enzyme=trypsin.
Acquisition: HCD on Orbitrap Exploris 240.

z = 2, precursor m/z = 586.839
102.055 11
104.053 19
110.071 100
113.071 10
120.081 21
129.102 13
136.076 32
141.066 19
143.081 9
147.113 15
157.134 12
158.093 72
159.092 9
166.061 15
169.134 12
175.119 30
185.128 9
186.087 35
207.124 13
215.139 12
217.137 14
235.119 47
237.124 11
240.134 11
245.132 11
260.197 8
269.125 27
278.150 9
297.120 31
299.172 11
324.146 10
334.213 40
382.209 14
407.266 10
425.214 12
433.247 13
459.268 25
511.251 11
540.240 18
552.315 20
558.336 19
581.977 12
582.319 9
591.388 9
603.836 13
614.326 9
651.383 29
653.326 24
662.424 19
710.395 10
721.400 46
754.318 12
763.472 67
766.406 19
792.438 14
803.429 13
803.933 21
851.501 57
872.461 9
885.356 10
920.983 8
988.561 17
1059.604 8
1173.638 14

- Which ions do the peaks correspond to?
  147.113 = y1 | 260.197 = y2 | 407.266 = y3 | 591.388 = y5 | 662.424 = y6 | 763.472 = y7 | 297.120 = b4 | 511.251 = b6 | 653.326 = b8 | 766.406 = b9 | 129.102 = y1-H2O | 141.066 = a2 | 269.125 = a4 | 120.081 = imm. F

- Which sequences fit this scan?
  (pyro)-QGGAITAALFLK
Certainty: confident

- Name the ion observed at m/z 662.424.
  m/z 662.424 is y6: the last 6 residues (AALFLK), charge 1+.